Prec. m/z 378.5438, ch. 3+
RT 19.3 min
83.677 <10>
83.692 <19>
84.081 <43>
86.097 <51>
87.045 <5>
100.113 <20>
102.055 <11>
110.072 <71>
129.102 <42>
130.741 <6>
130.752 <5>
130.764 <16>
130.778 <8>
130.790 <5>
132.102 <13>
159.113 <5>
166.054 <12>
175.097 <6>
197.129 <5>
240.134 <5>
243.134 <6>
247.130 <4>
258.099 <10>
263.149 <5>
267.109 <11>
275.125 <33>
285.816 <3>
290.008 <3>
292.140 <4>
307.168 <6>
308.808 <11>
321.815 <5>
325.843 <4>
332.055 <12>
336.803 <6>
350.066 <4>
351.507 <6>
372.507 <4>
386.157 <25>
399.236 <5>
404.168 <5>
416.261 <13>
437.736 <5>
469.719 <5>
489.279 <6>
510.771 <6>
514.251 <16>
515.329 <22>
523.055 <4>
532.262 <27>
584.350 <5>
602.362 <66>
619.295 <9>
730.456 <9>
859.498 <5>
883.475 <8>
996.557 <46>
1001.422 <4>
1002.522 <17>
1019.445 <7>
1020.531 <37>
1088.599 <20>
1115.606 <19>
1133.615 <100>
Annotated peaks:
- 84.081: immonium K-17
- 86.097: immonium L/I
- 102.055: immonium E
- 110.072: immonium H
- 132.102: y1
- 243.134: y2-17
- 247.130: a2
- 267.109: int(HE)
- 275.125: b2
- 386.157: b3-18
- 399.236: y3-17
- 404.168: b3
- 416.261: y3
- 437.736: b7^2+
- 514.251: b4-18
- 515.329: y4
- 532.262: b4
- 584.350: y5-18
- 602.362: y5
- 619.295: b5
- 730.456: y6
- 859.498: y7
- 996.557: y8
- 1002.522: b8
- 1133.615: prec
Matches:
1. HHEKSVRQL	firm
Elemental formula: C48H80N18O14 | Theoretical neutral mass: 1132.6101 Da | Protein: Inositol 1,4,5-trisphosphate-gated calcium channel ITPR3 (ITPR3, Q14573) | Neutral mass: 1132.610 Da

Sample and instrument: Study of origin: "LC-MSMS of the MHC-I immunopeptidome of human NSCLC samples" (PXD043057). Sampled organism(s): Homo sapiens. Conditions of this sample: material: lung tumor tissue; clinical group: non-small cell lung carcinoma; extract: MHC class I immunoprecipitation (W6/32), eluted peptides. These are peptides measured without any protease digest. Acquisition was done on orbitrap.